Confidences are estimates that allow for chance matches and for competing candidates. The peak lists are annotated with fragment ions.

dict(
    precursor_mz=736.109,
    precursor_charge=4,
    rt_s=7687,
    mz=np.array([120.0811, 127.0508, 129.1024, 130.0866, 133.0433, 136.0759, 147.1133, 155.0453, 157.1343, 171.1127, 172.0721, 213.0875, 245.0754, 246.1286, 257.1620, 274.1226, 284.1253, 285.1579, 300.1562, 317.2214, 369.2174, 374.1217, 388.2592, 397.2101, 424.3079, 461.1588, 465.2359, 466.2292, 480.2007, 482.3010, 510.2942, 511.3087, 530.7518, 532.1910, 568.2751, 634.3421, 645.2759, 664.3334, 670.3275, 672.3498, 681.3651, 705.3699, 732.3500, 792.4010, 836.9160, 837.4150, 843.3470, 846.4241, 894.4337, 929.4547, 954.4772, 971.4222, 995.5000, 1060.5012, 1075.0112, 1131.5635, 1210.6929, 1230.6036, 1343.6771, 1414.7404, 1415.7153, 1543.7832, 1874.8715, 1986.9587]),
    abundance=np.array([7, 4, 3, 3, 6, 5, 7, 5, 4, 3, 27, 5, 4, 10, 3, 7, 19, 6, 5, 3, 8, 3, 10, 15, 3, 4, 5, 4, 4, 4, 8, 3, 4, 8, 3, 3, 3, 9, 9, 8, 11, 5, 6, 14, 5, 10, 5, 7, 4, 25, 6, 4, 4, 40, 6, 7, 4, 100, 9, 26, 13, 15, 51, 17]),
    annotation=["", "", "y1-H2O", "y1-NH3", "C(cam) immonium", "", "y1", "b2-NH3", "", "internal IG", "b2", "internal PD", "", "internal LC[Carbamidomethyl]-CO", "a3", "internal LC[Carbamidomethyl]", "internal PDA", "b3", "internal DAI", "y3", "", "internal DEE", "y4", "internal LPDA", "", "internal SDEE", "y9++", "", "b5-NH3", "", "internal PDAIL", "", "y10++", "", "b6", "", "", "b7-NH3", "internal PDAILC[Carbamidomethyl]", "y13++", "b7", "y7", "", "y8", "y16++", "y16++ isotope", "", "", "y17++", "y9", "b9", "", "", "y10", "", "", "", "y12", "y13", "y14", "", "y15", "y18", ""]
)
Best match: GNLPDAILC[Carbamidomethyl]ISDEEAIGIMHSAMDAGIK, probability 0.99
Modifications: carbamidomethylation on C9
Monoisotopic mass: 2940.4031 Da
Matched intensity: 80%
Bond coverage: 19 of 27
Species: Staphylococcus aureus
Precursor neutral mass: 2940.407 Da
Residues whose order the peaks leave open: G1-N2, P4-A6, L8-C9, G17-I18, A22-D24, G26-I27

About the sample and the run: The material is from Staphylococcus aureus. The protease used was trypsin. Spectrometer: Orbitrap Fusion Lumos.